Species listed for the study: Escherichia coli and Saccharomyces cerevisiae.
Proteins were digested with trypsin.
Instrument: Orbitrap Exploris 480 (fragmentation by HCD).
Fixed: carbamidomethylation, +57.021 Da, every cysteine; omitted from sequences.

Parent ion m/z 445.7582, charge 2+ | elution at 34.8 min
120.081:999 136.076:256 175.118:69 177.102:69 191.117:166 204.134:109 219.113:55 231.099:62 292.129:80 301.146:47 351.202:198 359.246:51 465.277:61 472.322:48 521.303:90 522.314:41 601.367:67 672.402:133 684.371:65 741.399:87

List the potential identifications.
AFAELLAR (secure, 99%)

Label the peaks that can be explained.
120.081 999 immonium F
136.076 256 ?
175.118 69 y1
177.102 69 ?
191.117 166 a2
204.134 109 ?
219.113 55 b2
231.099 62 ?
292.129 80 ?
301.146 47 ?
351.202 198 ?
359.246 51 y3
465.277 61 ?
472.322 48 y4
521.303 90 ?
522.314 41 ?
601.367 67 y5
672.402 133 y6
684.371 65 ?
741.399 87 ?

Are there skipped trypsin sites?
The peptide contains none.